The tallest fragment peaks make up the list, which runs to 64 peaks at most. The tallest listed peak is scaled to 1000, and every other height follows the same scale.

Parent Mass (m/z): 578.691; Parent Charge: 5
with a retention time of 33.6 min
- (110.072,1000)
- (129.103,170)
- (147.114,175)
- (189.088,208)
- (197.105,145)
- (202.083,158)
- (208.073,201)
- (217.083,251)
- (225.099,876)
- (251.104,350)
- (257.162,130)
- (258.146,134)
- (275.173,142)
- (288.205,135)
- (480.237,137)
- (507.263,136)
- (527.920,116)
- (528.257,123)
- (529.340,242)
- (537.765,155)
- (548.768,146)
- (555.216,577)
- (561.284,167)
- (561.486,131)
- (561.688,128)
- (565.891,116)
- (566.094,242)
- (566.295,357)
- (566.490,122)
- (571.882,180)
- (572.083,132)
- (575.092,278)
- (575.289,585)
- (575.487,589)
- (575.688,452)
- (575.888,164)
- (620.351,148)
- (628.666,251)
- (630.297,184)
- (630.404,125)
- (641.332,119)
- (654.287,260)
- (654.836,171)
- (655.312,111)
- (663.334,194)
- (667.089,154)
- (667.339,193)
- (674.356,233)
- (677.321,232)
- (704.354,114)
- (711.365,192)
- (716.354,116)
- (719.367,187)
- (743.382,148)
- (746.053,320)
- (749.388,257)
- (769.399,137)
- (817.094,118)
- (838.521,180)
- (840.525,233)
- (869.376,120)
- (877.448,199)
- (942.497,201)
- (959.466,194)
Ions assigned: 110.072 = Imm-H, 129.103 = y1-H2O, 147.114 = y1, 189.088 = int. SE-CO, 197.105 = a2, 217.083 = int. SE, 225.099 = b2, 257.162 = y2-H2O, 258.146 = y2-NH3, 275.173 = y2, 480.237 = y8++, 527.920 = b14+++, 528.257 = b14+++ isotope, 548.768 = y9++, 555.216 = b5, 561.284 = y24^5, 561.486 = y24^5 isotope, 561.688 = y24^5 2nd isotope, 565.891 = prec-CH4SO^5, 566.094 = prec-CH4SO^5 isotope, 566.295 = prec-CH4SO^5 2nd isotope, 575.092 = prec-H2O^5, 575.289 = prec-NH3^5, 575.487 = prec-NH3^5 isotope, 575.688 = prec-NH3^5 2nd isotope, 575.888 = prec-NH3^5 3rd isotope, 628.666 = y16+++, 630.297 = y5, 654.287 = b6, 654.836 = y11++, 674.356 = y17+++, 677.321 = b12++, 716.354 = b19+++, 719.367 = y12++, 743.382 = y6, 746.053 = y19+++, 817.094 = y21+++, 869.376 = b8, 942.497 = y16++, 959.466 = y8
Peptide: SHSENVSQHPLHVEVLHSEIM[Oxidation]AHQK [almost certain, 99%]
Formula: C123H193N39O40S; Monoisotopic mass: 2888.3988 Da; Matched intensity: 71%; Species: Homo sapiens; Order not fixed by the main ion series: S3-E4, S7-Q8, P10-H12, V15-L16, S18-E19, M21-H23

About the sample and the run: The sample was sourced from Homo sapiens. The protease used was trypsin. Method used for fragmentation: HCD.